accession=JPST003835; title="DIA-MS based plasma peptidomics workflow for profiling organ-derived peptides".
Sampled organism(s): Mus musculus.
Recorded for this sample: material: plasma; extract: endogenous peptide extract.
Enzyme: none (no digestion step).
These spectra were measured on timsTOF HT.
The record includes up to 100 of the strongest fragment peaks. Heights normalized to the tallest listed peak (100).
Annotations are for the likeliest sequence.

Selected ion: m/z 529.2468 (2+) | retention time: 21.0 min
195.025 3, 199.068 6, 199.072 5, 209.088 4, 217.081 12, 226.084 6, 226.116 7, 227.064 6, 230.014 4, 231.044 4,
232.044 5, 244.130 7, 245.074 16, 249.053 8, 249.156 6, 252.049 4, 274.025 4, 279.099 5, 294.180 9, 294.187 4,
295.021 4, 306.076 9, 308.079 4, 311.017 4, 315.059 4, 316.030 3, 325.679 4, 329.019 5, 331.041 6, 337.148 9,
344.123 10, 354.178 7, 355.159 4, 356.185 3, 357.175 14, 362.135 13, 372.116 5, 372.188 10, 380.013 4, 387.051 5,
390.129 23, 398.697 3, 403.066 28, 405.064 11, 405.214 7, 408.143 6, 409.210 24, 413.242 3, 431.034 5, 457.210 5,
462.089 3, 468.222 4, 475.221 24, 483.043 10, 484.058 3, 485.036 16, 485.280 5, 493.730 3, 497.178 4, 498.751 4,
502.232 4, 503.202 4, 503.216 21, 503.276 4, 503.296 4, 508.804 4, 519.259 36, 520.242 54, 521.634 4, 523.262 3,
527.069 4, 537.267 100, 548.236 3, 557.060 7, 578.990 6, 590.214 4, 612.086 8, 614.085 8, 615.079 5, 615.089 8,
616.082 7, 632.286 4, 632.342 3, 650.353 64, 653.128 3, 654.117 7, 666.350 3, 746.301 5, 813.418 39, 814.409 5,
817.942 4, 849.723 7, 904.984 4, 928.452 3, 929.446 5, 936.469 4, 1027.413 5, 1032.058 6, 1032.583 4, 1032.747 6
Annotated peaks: y2 +KF 294.180 | y3 +D 409.210 | y4 +Q 537.267 | y5 +I 650.353 | y5++ 325.679 | y6 +Y 813.418 | y7 +D 928.452 | b2 +ED 245.074 | b3 +Y 408.143 | y4-H2O 519.259 | y5-H2O 632.342 | y6-NH3++ 398.697 | b2-H2O 227.064 | b3-H2O 390.129 | b4-H2O 503.216 | b6-H2O 746.301 | a2 217.081 | precursor-H2O++ 520.242 | DK internal 244.130 | DY internal 279.099 | IQD internal 357.175 | QDK internal 372.188 | YIQ internal 405.214
Likeliest peptide: EDYIQDKF
Confidence: firm, 99%
Modifications: none; Chemical formula: C48H68N10O17; Calculated monoisotopic mass: 1056.4764 Da; Mass error: +2.5 ppm; Backbone bonds with an ion: 6 of 7; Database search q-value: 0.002; Residues whose order the peaks leave open: K7-F8